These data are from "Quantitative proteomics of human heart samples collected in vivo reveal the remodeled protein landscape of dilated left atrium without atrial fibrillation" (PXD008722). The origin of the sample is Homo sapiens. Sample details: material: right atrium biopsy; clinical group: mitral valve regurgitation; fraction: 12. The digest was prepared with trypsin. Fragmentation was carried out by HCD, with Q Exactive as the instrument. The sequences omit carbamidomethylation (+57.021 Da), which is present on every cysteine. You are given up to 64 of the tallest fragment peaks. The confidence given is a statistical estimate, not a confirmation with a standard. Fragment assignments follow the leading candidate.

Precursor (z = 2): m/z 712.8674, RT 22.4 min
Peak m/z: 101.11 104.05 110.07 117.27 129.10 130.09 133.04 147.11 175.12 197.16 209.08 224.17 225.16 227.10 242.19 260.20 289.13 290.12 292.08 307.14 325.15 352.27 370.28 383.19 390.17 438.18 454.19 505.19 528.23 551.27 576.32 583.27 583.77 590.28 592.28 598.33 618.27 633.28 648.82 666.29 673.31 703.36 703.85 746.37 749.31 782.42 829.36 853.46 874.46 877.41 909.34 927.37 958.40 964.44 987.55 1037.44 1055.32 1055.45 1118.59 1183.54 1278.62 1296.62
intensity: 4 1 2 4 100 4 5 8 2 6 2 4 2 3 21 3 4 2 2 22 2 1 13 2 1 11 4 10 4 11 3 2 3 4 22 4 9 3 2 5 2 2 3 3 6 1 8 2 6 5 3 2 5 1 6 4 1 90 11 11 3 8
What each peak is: 129.10: y1-H2O | 1055.45: y8 | 307.14: y2 | 592.28: y9 2+ | 242.19: b2 | 370.28: b3 | 551.27: y4 | 1183.54: y9 | 438.18: y3 | 1118.59: b9 | 505.19: int PEYD | 618.27: int PEYDI | 829.36: y6 | 1296.62: y10 | 147.11: y1 | 874.46: b7 | 749.31: int PEYDIM | 987.55: b8 | 666.29: y5 | 958.40: y7 | 133.04: Imm-C(cam) | 528.23: y8 2+ | 101.11: a1 | 289.13: y2-H2O | 130.09: y1-NH3 | 1037.44: y8-H2O | 224.17: b2-H2O | 703.85: precursor-H2O 2+ | 227.10: int PE | 1278.62: b10 | 583.77: y9-NH3 2+ | 292.08: int MC | 290.12: y2-NH3 | 648.82: y10 2+ | 225.16: b2-NH3 | 583.27: y9-H2O 2+ | 104.05: Imm-M | 390.17: int PEY | 352.27: b3-H2O
Candidate sequences:
  KLKPEYDIMCK - high, 99%
Mods: only the fixed ones | Molecular formula: C63H105N15O18S2 | Share of listed intensity explained: 88% | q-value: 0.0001 | Order taken from the database: none